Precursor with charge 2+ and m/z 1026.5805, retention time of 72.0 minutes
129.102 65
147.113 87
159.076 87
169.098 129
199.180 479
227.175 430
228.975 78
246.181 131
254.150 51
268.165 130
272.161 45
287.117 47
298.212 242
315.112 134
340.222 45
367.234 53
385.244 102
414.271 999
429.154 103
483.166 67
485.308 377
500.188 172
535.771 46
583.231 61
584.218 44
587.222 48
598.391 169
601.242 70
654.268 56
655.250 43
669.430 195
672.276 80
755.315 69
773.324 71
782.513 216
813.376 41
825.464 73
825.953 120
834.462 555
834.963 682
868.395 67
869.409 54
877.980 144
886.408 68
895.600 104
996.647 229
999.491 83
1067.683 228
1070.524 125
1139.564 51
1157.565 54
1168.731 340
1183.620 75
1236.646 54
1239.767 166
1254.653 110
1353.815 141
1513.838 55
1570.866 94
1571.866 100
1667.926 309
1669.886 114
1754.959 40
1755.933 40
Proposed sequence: LIASPGC(cam)NATATILALAPAVK (confidence 0.99)
Elemental formula: C91H158N24O27S | Monoisotopic mass: 2051.1449 Da | Error: +0.8 ppm | Bonds covered: 18 of 20 | Observed mass: 2051.146 Da | Order not shown by the fragments: P18-A19
Fragment annotation:
  147.113 y1
  246.181 y2
  414.271 y4
  485.308 y5
  598.391 y6
  669.430 y7
  782.513 y8
  895.600 y9
  996.647 y10
  1067.683 y11
  1168.731 y12
  1239.767 y13
  1353.815 y14
  1513.838 y15
  1570.866 y16
  1667.926 y17
  834.462 y17++
  1754.959 y18
  877.980 y18++
  227.175 b2
  298.212 b3
  385.244 b4
  1157.565 b12
  129.102 y1-H2O
  825.464 y17-H2O++
  825.953 y17-NH3++
  367.234 b4-H2O
  199.180 a2
  159.076 int. AS
  169.098 int. AP
  254.150 int. IAS-H2O
  268.165 int. PAV
  272.161 int. IAS
  315.112 int. PGC(cam)
  429.154 int. PGC(cam)N
  601.242 int. PGC(cam)NAT
  834.963 y17++ 13C
  1571.866 y16 13C

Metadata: Recorded for this sample: organism: Metallosphaera javensis; material: whole cells; treatment: none (host monoculture). enzyme=trypsin. Tandem mass spectra were obtained on Orbitrap Exploris 480 by means of HCD fragmentation.